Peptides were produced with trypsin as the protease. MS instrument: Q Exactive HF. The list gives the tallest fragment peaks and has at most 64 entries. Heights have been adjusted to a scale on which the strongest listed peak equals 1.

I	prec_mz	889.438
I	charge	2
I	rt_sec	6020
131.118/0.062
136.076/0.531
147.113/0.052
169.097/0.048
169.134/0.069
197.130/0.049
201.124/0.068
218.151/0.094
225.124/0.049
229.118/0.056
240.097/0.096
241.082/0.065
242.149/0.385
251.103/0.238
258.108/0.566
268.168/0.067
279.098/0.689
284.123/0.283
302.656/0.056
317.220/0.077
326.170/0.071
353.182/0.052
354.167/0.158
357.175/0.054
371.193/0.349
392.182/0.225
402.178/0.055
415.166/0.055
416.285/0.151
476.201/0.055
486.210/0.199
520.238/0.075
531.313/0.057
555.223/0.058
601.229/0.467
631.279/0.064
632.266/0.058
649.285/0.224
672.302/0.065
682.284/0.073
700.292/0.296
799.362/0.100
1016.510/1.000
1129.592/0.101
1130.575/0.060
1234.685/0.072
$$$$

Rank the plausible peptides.
* YDIQEIPADMADVVAK	very high

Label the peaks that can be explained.
147.113 [y1+], 218.151 [y2+], 317.220 [y3+], 416.285 [y4+], 531.313 [y5+], 1016.510 [y10+], 1129.592 [y11+], 279.098 [b2+], 392.182 [b3+], 520.238 [b4+], 649.285 [b5+], 201.124 [y2-NH3+], 631.279 [b5-H2O+], 251.103 [a2+], 169.097 [int(PA)], 229.118 [int(DI)], 240.097 [int(QE-H2O)], 242.149 [int(IQ)], 258.108 [int(QE)], 284.123 [int(PAD)], 353.182 [int(IQE-H2O)], 357.175 [int(DIQ)], 371.193 [int(IQE)], 415.166 [int(PADM)], 601.229 [int(PADMAD)], 136.076 [immonium Y]

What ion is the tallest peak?
The ion at m/z 1016.510 is y10+, corresponding to the last 10 residues (PADMADVVAK), charge 1+.